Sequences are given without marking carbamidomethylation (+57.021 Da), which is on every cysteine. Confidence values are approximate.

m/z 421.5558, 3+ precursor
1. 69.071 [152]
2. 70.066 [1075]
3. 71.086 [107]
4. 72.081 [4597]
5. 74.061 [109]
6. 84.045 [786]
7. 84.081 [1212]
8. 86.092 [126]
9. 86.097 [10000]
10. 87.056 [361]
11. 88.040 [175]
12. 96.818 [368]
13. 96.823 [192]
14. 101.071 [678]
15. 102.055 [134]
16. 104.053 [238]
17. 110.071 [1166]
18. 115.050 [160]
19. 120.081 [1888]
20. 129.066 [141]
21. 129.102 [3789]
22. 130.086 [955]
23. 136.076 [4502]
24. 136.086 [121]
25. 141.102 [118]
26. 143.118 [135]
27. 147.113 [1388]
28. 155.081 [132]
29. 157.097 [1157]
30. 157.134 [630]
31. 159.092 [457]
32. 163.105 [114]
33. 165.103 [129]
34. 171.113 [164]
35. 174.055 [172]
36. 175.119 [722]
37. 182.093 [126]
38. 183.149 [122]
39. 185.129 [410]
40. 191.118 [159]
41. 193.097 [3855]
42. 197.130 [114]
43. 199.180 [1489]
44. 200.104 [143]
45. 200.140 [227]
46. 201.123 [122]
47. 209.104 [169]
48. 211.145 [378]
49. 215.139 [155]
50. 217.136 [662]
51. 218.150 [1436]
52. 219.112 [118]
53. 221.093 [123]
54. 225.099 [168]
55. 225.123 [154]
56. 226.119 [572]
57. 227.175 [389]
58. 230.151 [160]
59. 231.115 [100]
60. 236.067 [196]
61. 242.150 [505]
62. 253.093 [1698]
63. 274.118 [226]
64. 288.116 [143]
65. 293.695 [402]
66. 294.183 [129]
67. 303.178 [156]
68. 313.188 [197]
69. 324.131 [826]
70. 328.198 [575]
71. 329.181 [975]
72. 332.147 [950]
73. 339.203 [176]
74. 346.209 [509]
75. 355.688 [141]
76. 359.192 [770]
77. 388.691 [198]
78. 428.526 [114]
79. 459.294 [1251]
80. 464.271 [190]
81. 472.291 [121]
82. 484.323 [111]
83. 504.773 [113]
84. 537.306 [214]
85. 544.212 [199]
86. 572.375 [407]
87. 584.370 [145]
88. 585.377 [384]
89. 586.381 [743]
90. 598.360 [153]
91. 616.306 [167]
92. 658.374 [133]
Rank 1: GYDHAFLLQAK
Posterior probability: 0.99
PTMs: none
Formula: C59H87N15O16
Monoisotopic mass: 1261.6455 Da
Backbone bonds with an ion: 8 of 10
Protein's organism: Escherichia coli
Marked peaks: 74.061 = y1++, 84.045 = imm(Q-NH3), 84.081 = imm(K-NH3), 86.097 = imm(L/I), 88.040 = imm(D), 101.071 = imm(Q), 110.071 = imm(H), 120.081 = imm(F), 129.102 = y1-H2O, 130.086 = y1-NH3, 136.076 = imm(Y), 147.113 = y1, 191.118 = AF-CO internal, 193.097 = a2, 199.180 = LL-CO internal, 200.104 = QA internal, 200.140 = y2-H2O, 201.123 = y2-NH3, 209.104 = HA internal, 218.150 = y2, 219.112 = AF internal, 221.093 = b2, 225.099 = DH-CO internal, 227.175 = LL internal, 230.151 = y4++, 242.150 = LQ internal, 253.093 = DH internal, 313.188 = LQA internal, 324.131 = DHA internal, 328.198 = y3-H2O, 329.181 = y3-NH3, 346.209 = y3, 459.294 = y4, 464.271 = y8++, 544.212 = b5, 572.375 = y5

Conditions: organism=Escherichia coli. Sample conditions: strain: K-12; material: cell pellet; medium: M9 minimal medium with glucose. Protease for the digest: trypsin. These are HCD spectra acquired on Q Exactive Plus.